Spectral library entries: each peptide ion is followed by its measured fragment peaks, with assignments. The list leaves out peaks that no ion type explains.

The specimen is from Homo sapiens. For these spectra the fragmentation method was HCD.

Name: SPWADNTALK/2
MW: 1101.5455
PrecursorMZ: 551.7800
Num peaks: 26
129.104 14 y1-H2O
130.087 12 y1-NH3
147.114 22 y1
157.098 65 a2
159.093 64 imm(W)
167.083 2 b2-H2O
185.093 33 b2
198.090 2 int. NT-H2O
216.099 2 int. NT
242.187 2 y2-H2O
256.147 16 int. PW-CO
260.198 12 y2
284.141 13 int. PW
331.237 12 y3
355.179 3 int. PWA
371.174 12 b3
402.163 7 int. ADNT
432.287 4 y4
442.215 4 b4
451.230 14 y8-NH3++
508.267 43 y9++
542.779 2 precursor-H2O++
546.330 17 y5
661.356 32 y6
732.393 100 y7
918.475 73 y8
ID confidence: 90%

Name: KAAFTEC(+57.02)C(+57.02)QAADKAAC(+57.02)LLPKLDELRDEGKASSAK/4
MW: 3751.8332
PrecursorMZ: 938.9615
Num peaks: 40
120.081 4 imm(F)
129.102 41 y1-H2O
200.138 6 b2
418.242 11 b4
581.318 10 y11++
645.837 10 y12++
741.325 5 b13++
776.845 16 b14++
800.771 8 y22+++
808.365 7 b7
812.371 11 b15++
872.459 37 y16++
902.439 6 b24+++
906.940 9 y33++++
907.194 14 y33++++ M+1
907.440 24 y33++++ M+2
929.020 17 y17++
934.453 16 precursor-H2O++++
934.711 57 precursor-NH3++++
934.961 94 precursor-NH3++++ M+1
935.212 100 precursor-NH3++++ M+2
982.498 6 y27+++
985.532 15 y18++
1005.463 9 b18++
1005.965 13 b18++ M+1
1035.841 6 b27+++
1065.554 18 y19++
1078.861 8 y29+++
1101.073 22 y20++
1101.578 34 y20++ M+1
1112.540 18 y30+++
1136.599 24 y21++
1161.549 14 y31+++
1179.243 5 b32+++
1185.239 20 y32+++
1208.918 16 y33+++
1238.521 7 b11
1258.158 5 y23++
1353.539 11 b12
1743.948 6 y16
ID confidence: 99%

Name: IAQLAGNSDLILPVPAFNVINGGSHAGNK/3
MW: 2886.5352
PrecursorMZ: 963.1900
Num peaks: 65
141.104 7 int. PA-CO
157.135 11 a2
169.099 18 int. PA
169.136 21 int. PV-CO
185.131 28 b2
197.131 18 int. PV
200.105 15 int. AQ
211.146 9 int. LP
214.157 6 int. QL-CO
227.178 7 int. LI
242.153 11 int. QL
310.216 8 int. LPV
313.191 100 b3
316.171 12 int. PAF
318.181 11 y3
342.208 9 int. DLI
365.223 7 int. PVPA
384.229 25 int. AQLA
389.219 11 y4
398.281 8 a4
426.276 19 b4
429.241 11 int. SDLI
430.211 26 int. PAFN
469.322 7 a5
497.314 21 b5
526.276 9 y5
529.284 24 int. PAFNV
613.310 7 y6
642.371 6 int. PAFNVI
651.356 7 b7-NH3
657.838 6 y13++
668.383 10 b7
670.330 9 y7
727.356 30 y8
733.374 19 y15-NH3++
741.885 92 y15++
755.413 6 b8
824.370 7 y9-NH3
839.947 36 y17++
841.401 50 y9
853.414 8 b9-NH3
870.441 19 b9
896.488 30 y18++
937.456 6 y10-NH3
954.487 59 y10
965.511 8 b10-H2O
966.502 19 b10-NH3
983.527 31 b10
1053.556 15 y11
1078.605 7 b11-H2O
1079.588 15 b11-NH3
1096.614 29 b11
1167.602 21 y12
1191.688 6 b12-H2O
1192.675 8 b12-NH3
1196.147 7 y24++
1196.641 12 y24++ M+1
1209.697 13 b12
1231.666 8 y25++
1314.671 13 y13
1385.715 6 y14
1482.764 85 y15
1661.867 6 y17-NH3
1678.889 64 y17
1791.979 14 y18
ID confidence: 99%